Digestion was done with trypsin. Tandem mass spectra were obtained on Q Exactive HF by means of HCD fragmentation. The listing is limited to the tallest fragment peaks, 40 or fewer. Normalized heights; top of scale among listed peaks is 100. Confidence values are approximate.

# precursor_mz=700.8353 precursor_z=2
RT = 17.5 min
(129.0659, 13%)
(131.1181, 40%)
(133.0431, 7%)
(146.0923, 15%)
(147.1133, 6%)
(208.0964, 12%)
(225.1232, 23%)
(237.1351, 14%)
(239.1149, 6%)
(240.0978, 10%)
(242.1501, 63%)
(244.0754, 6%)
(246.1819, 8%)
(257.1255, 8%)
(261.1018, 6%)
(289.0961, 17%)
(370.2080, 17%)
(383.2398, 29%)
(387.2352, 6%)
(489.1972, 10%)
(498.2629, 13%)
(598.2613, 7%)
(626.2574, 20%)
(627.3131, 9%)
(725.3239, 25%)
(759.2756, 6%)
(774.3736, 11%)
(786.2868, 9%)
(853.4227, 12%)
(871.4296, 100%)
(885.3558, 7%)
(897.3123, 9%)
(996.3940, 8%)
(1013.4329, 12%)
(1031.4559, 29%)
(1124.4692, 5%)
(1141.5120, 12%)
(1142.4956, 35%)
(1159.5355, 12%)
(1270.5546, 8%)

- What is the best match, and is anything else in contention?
  LQQC[Carbamidomethyl]PFEDHVK [firm]

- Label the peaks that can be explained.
  147.1133  y1
246.1819  y2
383.2398  y3
498.2629  y4
627.3131  y5
871.4296  y7
1031.4559  y8
1159.5355  y9
242.1501  b2
370.2080  b3
774.3736  b6
853.4227  y7-H2O
1013.4329  y8-H2O
1141.5120  y9-H2O
1142.4956  y9-NH3
1270.5546  y10-NH3
225.1232  b2-NH3
237.1351  internal HV
257.1255  internal QQ
261.1018  internal QC[Carbamidomethyl]-CO
289.0961  internal QC[Carbamidomethyl]
489.1972  internal PFED
626.2574  internal PFEDH
725.3239  internal PFEDHV
133.0431  immonium C(cam)

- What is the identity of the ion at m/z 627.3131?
  That peak, m/z 627.3131, is y5: the last 5 residues (EDHVK), charge 1+.